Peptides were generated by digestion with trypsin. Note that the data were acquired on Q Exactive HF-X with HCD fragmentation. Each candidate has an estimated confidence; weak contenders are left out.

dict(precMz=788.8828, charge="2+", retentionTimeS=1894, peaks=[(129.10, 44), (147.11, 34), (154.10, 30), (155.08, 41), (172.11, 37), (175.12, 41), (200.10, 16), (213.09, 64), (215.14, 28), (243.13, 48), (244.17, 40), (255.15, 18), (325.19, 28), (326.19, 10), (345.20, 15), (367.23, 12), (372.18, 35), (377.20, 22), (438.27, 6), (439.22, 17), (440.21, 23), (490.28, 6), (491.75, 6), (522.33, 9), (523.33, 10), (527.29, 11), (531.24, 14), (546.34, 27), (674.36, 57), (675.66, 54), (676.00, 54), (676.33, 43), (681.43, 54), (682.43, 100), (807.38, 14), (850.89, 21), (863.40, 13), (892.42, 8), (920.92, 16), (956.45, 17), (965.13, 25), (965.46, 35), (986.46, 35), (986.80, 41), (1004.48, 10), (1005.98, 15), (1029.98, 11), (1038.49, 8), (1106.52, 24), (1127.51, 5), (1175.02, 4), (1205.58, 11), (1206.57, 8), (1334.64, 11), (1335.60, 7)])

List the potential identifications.
1. IEEVDKEDEITEK	0.99

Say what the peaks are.
y1-H2O = 129.10; y1 = 147.11; a2 = 215.14; b2 = 243.13; b3 = 372.18; y3 = 377.20; y4 = 490.28; y7 = 863.40; y9 = 1106.52; y10 = 1205.58; y11 = 1334.64

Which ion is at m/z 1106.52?
The signal at m/z 1106.52 is annotated y9: the last 9 residues (DKEDEITEK), charge 1+.

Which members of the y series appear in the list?
y1, y3, y4, y7, y9, y10 and y11.

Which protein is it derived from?
Nucleolar protein 58 (Nop58, Q6DFW4), residues 445 to 457.

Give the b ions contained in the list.
b2 and b3.